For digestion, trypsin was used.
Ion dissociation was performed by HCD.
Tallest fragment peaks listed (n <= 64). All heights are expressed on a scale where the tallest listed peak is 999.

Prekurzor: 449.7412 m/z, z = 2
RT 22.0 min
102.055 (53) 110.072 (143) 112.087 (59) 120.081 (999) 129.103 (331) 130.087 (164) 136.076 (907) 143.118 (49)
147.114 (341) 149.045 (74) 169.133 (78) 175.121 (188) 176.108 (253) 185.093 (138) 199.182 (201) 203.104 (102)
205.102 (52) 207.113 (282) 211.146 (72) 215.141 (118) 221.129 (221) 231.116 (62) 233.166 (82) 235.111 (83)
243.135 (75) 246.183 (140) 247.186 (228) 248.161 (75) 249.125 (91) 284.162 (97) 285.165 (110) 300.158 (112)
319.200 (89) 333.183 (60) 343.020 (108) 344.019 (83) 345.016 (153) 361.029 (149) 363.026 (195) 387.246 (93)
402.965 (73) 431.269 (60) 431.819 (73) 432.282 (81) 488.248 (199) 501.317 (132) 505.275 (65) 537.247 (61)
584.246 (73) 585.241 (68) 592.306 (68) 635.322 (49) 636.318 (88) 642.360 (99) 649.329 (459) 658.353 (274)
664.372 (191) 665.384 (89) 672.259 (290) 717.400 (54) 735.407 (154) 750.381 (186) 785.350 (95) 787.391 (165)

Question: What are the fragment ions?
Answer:
136.08 → Imm-Y
147.11 → y1
129.10 → y1-H2O
207.11 → a2
664.37 → y6
130.09 → y1-NH3
735.41 → y7
319.20 → y3
235.11 → b2
432.28 → y4
248.16 → y2
717.40 → y7-H2O

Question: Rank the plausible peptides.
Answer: YATMLATK (almost certain)

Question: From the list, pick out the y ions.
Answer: y1, y2, y3, y4, y6 and y7.

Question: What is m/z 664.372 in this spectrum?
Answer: That peak, m/z 664.372, is y6: the last 6 residues (TMLATK), charge 1+.

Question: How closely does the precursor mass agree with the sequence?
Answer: Against the calculated m/z of 449.7388, the error is +5.4 ppm.

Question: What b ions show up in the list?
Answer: b2.